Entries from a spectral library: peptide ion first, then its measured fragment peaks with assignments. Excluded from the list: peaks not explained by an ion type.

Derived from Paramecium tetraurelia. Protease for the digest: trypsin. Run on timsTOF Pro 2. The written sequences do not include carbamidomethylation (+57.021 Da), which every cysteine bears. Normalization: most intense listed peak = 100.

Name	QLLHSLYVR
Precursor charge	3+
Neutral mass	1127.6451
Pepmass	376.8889
M/Z, RA, Annotation
84.045, 14, imm. Q-NH3
86.097, 85, imm. L/I
101.071, 4, a1
110.071, 65, imm. H
112.087, 4, imm. R-NH3
136.075, 50, imm. Y
158.091, 5, y1-NH3
175.118, 44, y1
214.154, 6, a2
223.155, 6, int(LH-CO)
224.139, 15, b2-H2O
225.097, 6, int(HS)
225.121, 4, b2-NH3
235.143, 5, int(YV-CO)
237.644, 22, b4-H2O^2+
251.150, 25, int(LH)
257.159, 4, y2-NH3
263.138, 5, int(YV)
274.186, 45, y2
281.159, 5, b5-H2O^2+
337.221, 16, b3-H2O
338.182, 11, int(LHS)
378.708, 14, y6-H2O^2+
420.221, 5, y3-NH3
435.252, 5, y7-H2O^2+
437.249, 98, y3
474.281, 3, b4-H2O
475.267, 17, b4-NH3
550.331, 37, y4
562.296, 23, b5-NH3
619.356, 6, y5-H2O
637.364, 100, y5
774.416, 39, y6
Confidence: confident, 99%